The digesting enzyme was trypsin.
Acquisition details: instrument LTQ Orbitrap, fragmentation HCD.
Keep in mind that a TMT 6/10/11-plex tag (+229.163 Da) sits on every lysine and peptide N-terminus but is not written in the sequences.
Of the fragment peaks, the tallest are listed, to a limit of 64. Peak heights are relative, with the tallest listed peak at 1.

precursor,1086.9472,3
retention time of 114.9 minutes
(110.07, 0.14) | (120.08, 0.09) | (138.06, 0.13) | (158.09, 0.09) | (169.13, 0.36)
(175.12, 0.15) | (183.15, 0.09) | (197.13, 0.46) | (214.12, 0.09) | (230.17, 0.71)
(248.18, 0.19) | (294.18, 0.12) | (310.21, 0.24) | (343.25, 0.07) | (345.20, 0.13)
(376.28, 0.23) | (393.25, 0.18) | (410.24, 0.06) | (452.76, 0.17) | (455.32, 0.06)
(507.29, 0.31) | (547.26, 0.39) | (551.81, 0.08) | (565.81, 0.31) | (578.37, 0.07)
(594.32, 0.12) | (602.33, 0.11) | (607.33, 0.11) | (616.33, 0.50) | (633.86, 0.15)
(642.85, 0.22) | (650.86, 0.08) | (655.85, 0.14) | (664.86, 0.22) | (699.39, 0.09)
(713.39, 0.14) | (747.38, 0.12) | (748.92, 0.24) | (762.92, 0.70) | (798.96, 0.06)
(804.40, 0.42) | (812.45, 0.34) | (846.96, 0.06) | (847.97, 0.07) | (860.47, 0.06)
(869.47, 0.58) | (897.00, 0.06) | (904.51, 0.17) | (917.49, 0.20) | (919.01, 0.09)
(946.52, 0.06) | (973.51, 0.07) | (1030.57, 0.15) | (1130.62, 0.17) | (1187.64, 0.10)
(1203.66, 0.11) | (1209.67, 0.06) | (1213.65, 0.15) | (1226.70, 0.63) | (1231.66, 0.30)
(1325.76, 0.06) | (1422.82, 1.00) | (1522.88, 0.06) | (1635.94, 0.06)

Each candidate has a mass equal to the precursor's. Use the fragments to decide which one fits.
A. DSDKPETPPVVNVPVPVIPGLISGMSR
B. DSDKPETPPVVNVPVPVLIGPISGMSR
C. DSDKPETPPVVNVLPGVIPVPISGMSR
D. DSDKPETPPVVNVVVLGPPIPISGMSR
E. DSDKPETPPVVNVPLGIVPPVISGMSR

Answer: B, DSDKPETPPVVNVPVPVLIGPISGMSR.

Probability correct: 99%
Labelled peaks:
158.09  y1-NH3
169.13  int PV-CO
175.12  y1
197.13  int PV
214.12  int VN
230.17  whole tag
294.18  int PPV
310.21  int PVL
345.20  b1
393.25  int PPVV
410.24  int PVVN
452.76  b4++
455.32  int KP
507.29  int PPVVN
547.26  b3
565.81  b6++
607.33  b7-H2O++
616.33  b7++
655.85  b8-H2O++
664.86  b8++
699.39  int DKPE
713.39  b9++
747.38  y7
762.92  b10++
804.40  y8
812.45  b11++
860.47  b12-H2O++
869.47  b12++
904.51  b4
917.49  y9
919.01  b13++
1030.57  y10
1130.62  b6
1203.66  a7
1209.67  y12-NH3
1213.65  b7-H2O
1226.70  y12
1231.66  b7
1325.76  y13
1422.82  y14
1635.94  y16